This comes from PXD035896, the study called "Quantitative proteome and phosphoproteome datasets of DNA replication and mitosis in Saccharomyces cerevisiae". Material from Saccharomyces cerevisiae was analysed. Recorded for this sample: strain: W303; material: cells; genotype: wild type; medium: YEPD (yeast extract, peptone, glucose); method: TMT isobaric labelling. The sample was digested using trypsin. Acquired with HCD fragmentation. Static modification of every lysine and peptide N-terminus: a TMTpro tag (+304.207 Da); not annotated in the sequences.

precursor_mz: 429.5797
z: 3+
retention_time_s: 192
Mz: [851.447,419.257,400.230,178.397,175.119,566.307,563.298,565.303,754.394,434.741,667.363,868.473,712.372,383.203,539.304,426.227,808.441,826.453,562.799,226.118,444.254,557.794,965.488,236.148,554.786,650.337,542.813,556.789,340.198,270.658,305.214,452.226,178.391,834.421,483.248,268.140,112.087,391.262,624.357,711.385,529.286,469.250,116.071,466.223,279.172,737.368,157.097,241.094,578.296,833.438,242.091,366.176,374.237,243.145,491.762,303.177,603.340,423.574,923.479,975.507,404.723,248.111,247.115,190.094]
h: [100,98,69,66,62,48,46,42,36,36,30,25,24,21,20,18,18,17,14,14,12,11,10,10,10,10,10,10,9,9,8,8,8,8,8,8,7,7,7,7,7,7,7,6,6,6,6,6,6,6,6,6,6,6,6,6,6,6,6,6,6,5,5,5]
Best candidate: NPSQRPQR
Chance of being right: 98%
Precursor error: -0.2 ppm | Intensity explained: 56% | Bonds covered: 5 of 7 | Taxon: Saccharomyces cerevisiae
Peak assignments:
112.087	imm(R-NH3)
175.119	y1
226.118	internal PQ
303.177	y2
305.214	tag ion
383.203	y3-NH3
391.262	a1
400.230	y3
419.257	b1
423.574	precursor-H2O+++
426.227	y7-NH3++
434.741	y7++
444.254	b5++
469.250	internal PSQR
539.304	y4-NH3
566.307	internal PSQRP
603.340	b3
667.363	y5-NH3
754.394	y6-NH3
851.447	y7-NH3
868.473	y7